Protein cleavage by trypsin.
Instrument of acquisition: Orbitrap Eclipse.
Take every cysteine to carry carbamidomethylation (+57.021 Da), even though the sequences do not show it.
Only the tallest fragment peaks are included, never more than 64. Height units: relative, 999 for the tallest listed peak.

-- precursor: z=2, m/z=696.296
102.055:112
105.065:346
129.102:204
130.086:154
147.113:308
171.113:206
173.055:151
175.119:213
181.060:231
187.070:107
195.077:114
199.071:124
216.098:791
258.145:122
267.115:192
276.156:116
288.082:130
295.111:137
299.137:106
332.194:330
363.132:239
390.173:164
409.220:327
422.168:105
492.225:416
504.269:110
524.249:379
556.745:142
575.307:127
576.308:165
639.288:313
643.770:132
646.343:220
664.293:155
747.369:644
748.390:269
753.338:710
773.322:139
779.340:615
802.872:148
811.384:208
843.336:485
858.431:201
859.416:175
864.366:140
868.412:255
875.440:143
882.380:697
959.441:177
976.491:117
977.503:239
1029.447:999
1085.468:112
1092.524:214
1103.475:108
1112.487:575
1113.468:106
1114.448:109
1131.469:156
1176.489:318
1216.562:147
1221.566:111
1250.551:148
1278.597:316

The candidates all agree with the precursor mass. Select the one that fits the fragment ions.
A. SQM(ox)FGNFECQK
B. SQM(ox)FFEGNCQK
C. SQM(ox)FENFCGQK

Final answer: C, SQM(ox)FENFCGQK. Matching the b and y ions to the spectrum gives 6 for A, 7 for B and 10 for C.

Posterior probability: 0.99
Peak labels: 147.113 is y1 | 332.194 is y3 | 492.225 is y4 | 639.288 is y5 | 753.338 is y6 | 882.380 is y7 | 1029.447 is y8 | 1176.489 is y9 | 216.098 is b2 | 363.132 is b3 | 129.102 is y1-H2O | 130.086 is y1-NH3 | 258.145 is y2-NH3 | 864.366 is y7-H2O | 1112.487 is y9-CH4SO | 643.770 is y10-H2O^2+ | 199.071 is b2-NH3 | 299.137 is b3-CH4SO | 664.293 is prec-CH4SO^2+ | 102.055 is imm. E